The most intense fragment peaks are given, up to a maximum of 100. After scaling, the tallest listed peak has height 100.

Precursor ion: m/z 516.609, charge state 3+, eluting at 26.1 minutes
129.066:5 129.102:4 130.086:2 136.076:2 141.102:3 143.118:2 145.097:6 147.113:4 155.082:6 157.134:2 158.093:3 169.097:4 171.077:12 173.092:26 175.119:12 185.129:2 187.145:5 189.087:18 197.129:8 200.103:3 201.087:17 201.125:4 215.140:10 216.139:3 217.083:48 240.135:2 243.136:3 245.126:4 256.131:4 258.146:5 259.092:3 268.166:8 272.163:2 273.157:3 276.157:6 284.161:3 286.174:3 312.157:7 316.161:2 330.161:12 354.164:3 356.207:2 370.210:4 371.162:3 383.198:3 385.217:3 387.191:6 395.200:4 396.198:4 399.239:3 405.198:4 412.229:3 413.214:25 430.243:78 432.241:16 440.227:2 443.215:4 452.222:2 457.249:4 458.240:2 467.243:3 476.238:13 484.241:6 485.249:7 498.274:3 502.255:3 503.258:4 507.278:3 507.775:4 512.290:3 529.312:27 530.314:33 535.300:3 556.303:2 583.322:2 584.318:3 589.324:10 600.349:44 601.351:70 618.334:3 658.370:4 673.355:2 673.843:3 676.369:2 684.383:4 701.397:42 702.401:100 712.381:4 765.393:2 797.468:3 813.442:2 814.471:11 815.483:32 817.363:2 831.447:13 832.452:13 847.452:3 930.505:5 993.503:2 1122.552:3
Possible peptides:
1. IAQLEEVK(cam)QSSMK (40%)
Precursor neutral mass: 1546.805 Da
Peak identities:
147.113	y1
129.102	y1-H2O
1122.552	y9
383.198	y6 2+
993.503	y8
185.129	b2
452.222	y4
765.393	y6
130.086	y1-NH3
157.134	a2

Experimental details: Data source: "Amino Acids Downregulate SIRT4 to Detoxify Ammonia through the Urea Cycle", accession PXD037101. The sample originates from Mus musculus. The study asks how amino acids regulate ammonia removal and shows that SIRT4 removes lysine carbamylation from ornithine transcarbamylase (OTC K307) to inactivate it. These two runs are carbamyl-lysine-enriched peptide analyses of mouse liver, used to screen for carbamylated proteins. Proteins were digested with trypsin. How were the spectra acquired? On Orbitrap Fusion Lumos, using HCD.